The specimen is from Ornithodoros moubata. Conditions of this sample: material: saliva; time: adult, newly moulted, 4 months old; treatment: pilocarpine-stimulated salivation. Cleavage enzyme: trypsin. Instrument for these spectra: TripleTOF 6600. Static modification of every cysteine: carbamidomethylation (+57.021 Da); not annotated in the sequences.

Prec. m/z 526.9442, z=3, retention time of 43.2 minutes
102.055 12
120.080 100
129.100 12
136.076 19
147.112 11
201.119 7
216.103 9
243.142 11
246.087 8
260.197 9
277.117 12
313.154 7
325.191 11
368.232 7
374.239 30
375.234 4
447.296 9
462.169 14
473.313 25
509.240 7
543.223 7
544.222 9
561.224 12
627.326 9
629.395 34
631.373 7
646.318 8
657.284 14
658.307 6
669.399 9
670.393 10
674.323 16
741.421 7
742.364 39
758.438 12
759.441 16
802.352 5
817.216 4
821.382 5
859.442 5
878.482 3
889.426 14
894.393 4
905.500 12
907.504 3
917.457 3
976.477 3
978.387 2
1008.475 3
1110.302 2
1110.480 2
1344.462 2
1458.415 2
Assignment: TNMDVLFEGVVNKL (99%)
Mods: none | Elemental formula: C70H115N17O22S | Precursor mass error: -1.0 ppm | Cleavages seen: 9 of 13 | Source protein: Serpin-2 (A0A1Z5LA30) | Organism: Ornithodoros moubata | Neutral mass: 1577.811 Da | Residues the ladder does not order: T1-N2, M3-D4, G9-V10, K13-L14
Explained peaks: y2 = 260.197, y3 = 374.239, y4 = 473.313, y6 = 629.395, y7 = 758.438, y8 = 905.500, b2 = 216.103, b4 = 462.169, b5 = 561.224, b6 = 674.323, b7 = 821.382, y7-17 = 741.421, b5-18 = 543.223, b5-17 = 544.222, b6-17 = 657.284, a6 = 646.318, internal-NK = 243.142, internal-NM = 246.087, internal-FE = 277.117, E immonium = 102.055, F immonium = 120.080